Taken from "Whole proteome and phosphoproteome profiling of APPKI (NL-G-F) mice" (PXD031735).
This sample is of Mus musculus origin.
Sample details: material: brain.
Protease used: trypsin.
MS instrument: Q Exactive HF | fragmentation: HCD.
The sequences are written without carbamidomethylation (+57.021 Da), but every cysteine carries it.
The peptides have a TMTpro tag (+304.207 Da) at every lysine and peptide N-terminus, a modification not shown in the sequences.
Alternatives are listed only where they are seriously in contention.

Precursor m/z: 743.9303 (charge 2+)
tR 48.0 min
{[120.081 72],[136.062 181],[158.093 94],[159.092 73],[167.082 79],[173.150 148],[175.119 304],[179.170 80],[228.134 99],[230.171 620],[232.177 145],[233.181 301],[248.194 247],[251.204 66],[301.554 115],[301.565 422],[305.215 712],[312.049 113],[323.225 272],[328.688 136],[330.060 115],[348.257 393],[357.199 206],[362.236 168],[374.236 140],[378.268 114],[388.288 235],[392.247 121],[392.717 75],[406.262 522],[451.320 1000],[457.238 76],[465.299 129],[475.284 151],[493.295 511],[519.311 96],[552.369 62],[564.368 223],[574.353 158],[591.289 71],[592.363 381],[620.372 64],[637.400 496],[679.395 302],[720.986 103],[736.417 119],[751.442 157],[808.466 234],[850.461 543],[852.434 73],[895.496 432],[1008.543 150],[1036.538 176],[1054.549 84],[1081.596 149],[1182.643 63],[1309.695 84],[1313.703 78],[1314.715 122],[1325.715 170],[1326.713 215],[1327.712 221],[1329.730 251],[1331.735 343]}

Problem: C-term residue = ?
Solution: Lysine, written K.

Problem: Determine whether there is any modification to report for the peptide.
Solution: None to report.

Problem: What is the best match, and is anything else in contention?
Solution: TSVSGNWK (99%)

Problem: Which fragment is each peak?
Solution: y1 451.320; y2 637.400; y3 751.442; y4 808.466; y5 895.496; y7 1081.596; b1 406.262; b2 493.295; b3 592.363; b4 679.395; b5 736.417; b6 850.461; b7 1036.538; y2-NH3 620.372; b2-H2O 475.284; b3-H2O 574.353; a1 378.268; a2 465.299; a3 564.368; a7 1008.543; imm W 159.092; tag ion 305.215